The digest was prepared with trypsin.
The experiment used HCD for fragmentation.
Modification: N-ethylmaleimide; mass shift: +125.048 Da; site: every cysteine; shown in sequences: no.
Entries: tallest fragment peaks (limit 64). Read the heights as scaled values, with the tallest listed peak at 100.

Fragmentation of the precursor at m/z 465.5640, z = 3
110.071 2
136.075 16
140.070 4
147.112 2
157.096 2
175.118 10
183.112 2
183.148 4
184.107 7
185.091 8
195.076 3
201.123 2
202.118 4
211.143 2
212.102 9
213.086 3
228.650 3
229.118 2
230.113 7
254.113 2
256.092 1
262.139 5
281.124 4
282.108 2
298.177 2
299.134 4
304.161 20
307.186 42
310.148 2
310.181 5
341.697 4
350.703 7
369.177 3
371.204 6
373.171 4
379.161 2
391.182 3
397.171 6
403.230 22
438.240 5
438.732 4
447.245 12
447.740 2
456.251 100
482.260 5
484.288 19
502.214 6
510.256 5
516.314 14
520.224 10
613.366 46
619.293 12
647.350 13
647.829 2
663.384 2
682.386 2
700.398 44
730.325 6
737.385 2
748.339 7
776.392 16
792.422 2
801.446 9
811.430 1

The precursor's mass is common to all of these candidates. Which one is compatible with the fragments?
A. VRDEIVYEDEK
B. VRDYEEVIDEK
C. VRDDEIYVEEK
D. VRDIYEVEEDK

Candidate D.

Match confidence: 99%
Fragment annotation:
- imm(Y), 136.075
- y(1), 147.112
- y(2), 262.139
- y(5) 2+, 310.148
- b(3), 371.204
- y(3)-H2O, 373.171
- y(3), 391.182
- b(4), 484.288
- y(4)-H2O, 502.214
- y(4), 520.224
- y(5), 619.293
- b(5), 647.350
- y(6)-H2O, 730.325
- y(6), 748.339
- b(6), 776.392